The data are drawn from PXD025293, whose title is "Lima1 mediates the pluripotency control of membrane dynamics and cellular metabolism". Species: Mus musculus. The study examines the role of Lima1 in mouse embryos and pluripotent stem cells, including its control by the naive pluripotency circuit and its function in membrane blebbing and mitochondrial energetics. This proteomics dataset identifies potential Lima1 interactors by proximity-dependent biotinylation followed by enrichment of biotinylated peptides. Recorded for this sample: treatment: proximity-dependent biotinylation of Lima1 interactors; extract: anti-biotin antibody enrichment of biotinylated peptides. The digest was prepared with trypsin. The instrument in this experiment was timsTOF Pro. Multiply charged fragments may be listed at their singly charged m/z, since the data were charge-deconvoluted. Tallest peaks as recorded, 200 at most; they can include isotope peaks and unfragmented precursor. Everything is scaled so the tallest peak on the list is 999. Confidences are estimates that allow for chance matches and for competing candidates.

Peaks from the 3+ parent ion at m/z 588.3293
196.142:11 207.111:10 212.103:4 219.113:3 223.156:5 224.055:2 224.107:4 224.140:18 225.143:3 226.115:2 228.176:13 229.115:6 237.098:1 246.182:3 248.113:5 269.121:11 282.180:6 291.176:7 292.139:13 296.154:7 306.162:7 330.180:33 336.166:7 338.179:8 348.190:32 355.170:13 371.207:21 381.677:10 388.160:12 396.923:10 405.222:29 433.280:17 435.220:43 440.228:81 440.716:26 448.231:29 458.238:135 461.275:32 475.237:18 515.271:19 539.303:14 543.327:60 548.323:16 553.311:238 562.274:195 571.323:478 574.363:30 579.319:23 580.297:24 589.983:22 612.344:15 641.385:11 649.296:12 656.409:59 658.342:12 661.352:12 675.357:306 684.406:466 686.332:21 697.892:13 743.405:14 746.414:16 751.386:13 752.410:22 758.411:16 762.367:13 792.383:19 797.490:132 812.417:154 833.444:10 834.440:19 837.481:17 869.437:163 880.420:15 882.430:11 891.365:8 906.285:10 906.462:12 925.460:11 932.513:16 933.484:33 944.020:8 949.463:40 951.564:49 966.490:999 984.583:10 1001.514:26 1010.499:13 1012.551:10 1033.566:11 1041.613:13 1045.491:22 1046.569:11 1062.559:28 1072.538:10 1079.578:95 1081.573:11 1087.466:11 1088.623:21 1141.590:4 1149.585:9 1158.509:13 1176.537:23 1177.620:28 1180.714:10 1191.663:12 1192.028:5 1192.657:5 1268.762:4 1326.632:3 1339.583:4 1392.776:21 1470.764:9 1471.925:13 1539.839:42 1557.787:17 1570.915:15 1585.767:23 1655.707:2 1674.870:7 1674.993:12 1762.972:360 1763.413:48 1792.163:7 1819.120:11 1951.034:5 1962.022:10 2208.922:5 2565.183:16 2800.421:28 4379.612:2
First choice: unassigned